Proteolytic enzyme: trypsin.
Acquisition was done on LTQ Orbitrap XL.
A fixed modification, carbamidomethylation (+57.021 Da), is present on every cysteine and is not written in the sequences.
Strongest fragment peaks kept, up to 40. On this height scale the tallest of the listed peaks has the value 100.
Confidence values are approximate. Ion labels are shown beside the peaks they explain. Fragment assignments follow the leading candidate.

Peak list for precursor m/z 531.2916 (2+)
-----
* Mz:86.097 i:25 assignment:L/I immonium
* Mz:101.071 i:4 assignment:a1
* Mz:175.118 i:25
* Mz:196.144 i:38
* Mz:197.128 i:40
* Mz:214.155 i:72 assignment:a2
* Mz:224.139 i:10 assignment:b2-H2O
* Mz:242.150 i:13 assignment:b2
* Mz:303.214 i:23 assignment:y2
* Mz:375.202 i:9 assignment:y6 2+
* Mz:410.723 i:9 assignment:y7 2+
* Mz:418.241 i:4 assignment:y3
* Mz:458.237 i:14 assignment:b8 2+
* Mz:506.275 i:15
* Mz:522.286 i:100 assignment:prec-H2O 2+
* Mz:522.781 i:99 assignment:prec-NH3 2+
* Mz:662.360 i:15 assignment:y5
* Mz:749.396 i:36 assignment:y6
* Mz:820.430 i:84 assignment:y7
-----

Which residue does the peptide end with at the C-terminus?
Lysine, i.e. K.

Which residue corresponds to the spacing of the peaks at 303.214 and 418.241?
The interval measures 115.027 and matches aspartate (D), residue mass 115.027.

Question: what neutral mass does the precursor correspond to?
In daltons, 1060.569, from (m/z − 1.00728) × 2.

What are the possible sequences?
QIASMLDRK (very strong)

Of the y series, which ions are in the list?
y2, y3, y5, y6 and y7.

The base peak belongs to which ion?
The annotation at m/z 522.286 is prec-H2O 2+, which stands for the whole peptide after loss of water.

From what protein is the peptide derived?
Phosphotransferase system enzyme IIA, regulation of potassium transport (ptsN, Q88PA0), residues 120 to 128.